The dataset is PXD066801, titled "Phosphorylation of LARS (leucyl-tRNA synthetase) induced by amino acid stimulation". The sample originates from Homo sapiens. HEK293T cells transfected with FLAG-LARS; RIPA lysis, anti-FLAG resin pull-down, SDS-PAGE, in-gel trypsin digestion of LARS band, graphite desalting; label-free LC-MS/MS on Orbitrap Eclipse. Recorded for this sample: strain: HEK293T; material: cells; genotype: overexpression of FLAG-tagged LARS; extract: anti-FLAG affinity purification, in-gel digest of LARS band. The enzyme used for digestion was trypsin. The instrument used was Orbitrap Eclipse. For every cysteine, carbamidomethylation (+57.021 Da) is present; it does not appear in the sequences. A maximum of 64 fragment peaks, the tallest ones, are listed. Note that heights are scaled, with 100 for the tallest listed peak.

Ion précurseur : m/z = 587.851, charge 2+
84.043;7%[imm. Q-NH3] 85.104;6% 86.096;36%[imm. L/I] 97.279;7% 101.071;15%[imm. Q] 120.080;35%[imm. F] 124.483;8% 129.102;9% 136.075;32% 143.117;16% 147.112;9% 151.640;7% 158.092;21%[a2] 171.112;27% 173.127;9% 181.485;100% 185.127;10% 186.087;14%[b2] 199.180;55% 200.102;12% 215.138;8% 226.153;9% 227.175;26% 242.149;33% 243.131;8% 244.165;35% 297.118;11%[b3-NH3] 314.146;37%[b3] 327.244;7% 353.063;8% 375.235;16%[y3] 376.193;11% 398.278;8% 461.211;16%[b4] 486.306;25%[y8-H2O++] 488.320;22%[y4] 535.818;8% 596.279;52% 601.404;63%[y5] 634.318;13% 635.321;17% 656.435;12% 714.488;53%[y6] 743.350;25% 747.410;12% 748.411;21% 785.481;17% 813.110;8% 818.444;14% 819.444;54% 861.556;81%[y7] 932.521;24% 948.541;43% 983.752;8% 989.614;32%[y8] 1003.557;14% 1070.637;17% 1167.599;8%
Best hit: NAQFIIISLR 99%
Molecular formula: C54H91N15O14 | Calculated mass: 1173.6870 Da | Share of listed intensity explained: 37% | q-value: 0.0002 | Source protein: Structural maintenance of chromosomes protein 4 (SMC4, Q9NTJ3) | Species: Homo sapiens | Measured neutral mass: 1173.687 Da | Order not shown by the fragments: N1-A2, S8-R10